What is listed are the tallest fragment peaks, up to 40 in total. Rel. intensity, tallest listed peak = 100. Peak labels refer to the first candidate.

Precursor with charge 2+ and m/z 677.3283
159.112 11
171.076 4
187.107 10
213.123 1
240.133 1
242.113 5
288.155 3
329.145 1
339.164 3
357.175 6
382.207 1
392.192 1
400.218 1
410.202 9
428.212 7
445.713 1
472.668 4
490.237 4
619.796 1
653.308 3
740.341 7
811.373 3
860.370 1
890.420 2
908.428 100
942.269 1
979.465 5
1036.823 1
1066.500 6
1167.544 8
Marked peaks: 653.308 is y(7) | 740.341 is y(8) | 811.373 is y(9) | 908.428 is y(10) | 979.465 is y(11) | 490.237 is y(11)^2 | 1066.500 is y(12) | 1167.544 is y(13) | 187.107 is b(2) | 288.155 is b(3) | 890.420 is y(10)-H2O | 445.713 is y(10)-H2O^2 | 357.175 is b(4)-H2O | 428.212 is b(5)-H2O | 159.112 is a(2) | 240.133 is internal APA
Rank 1: SVTSAPASGTSSSSK
Match probability: 0.99
Other candidates: none found
Modified residues: none
Elemental formula: C53H92N16O25
Theoretical neutral mass: 1352.6420 Da
Precursor mass error: +0.1 ppm
Share of listed intensity explained: 84%
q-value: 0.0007
Neutral mass: 1352.642 Da
Peptide ends: one end was not made by the enzyme
Residues the ladder does not order: S1-V2, G9-K15

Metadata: Species of origin: Arabidopsis thaliana. Conditions of this sample: strain: Col-0; extract: anti-YFP co-immunoprecipitate. Proteins were cut into peptides with trypsin. Note that the instrument was Q Exactive. Note that fragments of known charge are reported as if singly charged.